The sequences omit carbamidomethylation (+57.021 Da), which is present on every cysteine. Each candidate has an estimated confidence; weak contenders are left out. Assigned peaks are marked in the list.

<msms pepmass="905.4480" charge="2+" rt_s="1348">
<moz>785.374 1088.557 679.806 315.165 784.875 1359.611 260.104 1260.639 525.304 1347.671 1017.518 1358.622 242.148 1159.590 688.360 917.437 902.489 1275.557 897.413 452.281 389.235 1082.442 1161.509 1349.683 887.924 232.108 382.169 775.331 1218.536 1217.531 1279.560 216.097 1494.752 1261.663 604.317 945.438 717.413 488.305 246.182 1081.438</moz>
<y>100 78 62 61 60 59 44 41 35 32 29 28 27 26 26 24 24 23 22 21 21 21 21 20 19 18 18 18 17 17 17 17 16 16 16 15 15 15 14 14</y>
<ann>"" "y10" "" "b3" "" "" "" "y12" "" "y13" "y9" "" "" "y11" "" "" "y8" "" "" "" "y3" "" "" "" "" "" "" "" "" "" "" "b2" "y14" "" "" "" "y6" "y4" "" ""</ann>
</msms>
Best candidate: SQVFSTAADGQTQVEIK via the M+1 peak (0.90)
Molecular formula: C77H125N21O29
Backbone bonds with an ion: 11 of 16

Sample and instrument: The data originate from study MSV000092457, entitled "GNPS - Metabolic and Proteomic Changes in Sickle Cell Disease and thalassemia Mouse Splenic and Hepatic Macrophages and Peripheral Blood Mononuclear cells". The sample comes from Mus musculus. The sample: material: spleen macrophages; health: beta-thalassemia; genotype: Hbbth3/+ (heterozygous beta1/beta2 globin deletion). Digestion of the proteins employed trypsin. The mass spectrometer used for acquisition was timsTOF Pro 2.